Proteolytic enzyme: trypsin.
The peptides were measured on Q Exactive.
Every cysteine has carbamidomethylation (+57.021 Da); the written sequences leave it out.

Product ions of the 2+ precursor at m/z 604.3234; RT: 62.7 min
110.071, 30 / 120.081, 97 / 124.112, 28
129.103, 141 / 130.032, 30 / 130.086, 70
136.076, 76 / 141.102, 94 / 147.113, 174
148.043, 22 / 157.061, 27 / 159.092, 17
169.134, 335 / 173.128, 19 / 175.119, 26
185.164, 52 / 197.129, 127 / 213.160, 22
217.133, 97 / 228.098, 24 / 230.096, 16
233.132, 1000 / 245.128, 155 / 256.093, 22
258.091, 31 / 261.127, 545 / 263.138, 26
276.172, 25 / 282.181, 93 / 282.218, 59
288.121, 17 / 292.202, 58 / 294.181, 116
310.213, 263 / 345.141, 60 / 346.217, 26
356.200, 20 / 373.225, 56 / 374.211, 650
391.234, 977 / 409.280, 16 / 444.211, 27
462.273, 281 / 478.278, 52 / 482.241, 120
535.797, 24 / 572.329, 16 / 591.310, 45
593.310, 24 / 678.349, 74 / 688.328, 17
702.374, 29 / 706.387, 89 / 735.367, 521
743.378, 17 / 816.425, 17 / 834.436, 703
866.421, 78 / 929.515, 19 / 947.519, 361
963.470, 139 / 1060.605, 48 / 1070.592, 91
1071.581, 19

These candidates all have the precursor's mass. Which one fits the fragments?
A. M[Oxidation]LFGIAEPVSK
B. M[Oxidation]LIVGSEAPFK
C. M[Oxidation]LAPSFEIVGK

M[Oxidation]LIVGSEAPFK, choice B. The b and y ion matches total 4 for A, 12 for B and 4 for C.

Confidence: very high
Annotated peaks:
ion	m/z
y1	147.113
y2	294.181
y3	391.234
y4	462.273
y5	591.310
y6	678.349
y7	735.367
y8	834.436
y9	947.519
y10	1060.605
b2	261.127
b3	374.211
y1-H2O	129.103
y1-NH3	130.086
y2-H2O	276.172
y3-H2O	373.225
y8-H2O	816.425
y9-H2O	929.515
b2-CH4SO	197.129
b3-CH4SO	310.213
b3-H2O	356.200
b4-CH4SO	409.280
a2	233.132
a3	346.217
internal IV-CO	185.164
internal IV	213.160
internal PF-CO	217.133
internal PF	245.128
internal SEA	288.121
internal GSEA	345.141
F immonium	120.081
Probable co-eluting peptide: SSAPCLDGVFR, charge 2, m/z 604.79; its peaks: y1 175.119, y4 478.278, y6 706.387, y7 866.421, y8 963.470